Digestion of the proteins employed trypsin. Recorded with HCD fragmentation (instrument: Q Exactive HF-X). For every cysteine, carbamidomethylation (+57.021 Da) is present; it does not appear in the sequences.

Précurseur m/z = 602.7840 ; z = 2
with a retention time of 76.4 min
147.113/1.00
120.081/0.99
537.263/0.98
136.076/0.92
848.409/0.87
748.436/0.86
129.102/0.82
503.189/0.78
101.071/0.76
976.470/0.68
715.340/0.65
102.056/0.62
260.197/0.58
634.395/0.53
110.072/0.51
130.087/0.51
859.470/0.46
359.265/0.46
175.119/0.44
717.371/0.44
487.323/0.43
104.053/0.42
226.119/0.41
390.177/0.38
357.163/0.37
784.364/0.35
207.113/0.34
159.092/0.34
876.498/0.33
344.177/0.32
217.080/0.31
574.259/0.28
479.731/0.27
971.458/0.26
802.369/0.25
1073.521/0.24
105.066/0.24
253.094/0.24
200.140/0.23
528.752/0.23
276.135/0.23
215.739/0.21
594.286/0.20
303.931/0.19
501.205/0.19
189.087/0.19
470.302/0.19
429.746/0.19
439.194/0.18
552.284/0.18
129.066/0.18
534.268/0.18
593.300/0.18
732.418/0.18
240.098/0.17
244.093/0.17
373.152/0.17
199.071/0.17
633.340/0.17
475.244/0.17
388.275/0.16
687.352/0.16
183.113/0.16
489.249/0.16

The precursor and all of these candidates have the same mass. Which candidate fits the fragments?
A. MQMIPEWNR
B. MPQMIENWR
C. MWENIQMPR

(B)

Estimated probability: 0.99
Peak annotations: 175.119 (y1 +R), 475.244 (y3 +NW), 717.371 (y5 +IE), 848.409 (y6 +M), 976.470 (y7 +Q), 1073.521 (y8 +P), 537.263 (y8^2), 357.163 (b3 +MPQ), 344.177 (y2-17), 479.731 (y7-18^2), 528.752 (y8-17^2), 101.071 (Q immonium), 102.056 (E immonium), 104.053 (M immonium), 159.092 (W immonium)
Likely co-fragmented peptide: YSHDVLSEQNFQVLK, 3+, precursor 602.97. Ions: 147.113 (y1), 260.197 (y2), 359.265 (y3), 487.323 (y4), 503.189 (b4), 634.395 (y5), 715.340 (b6), 748.436 (y6), 876.498 (y7)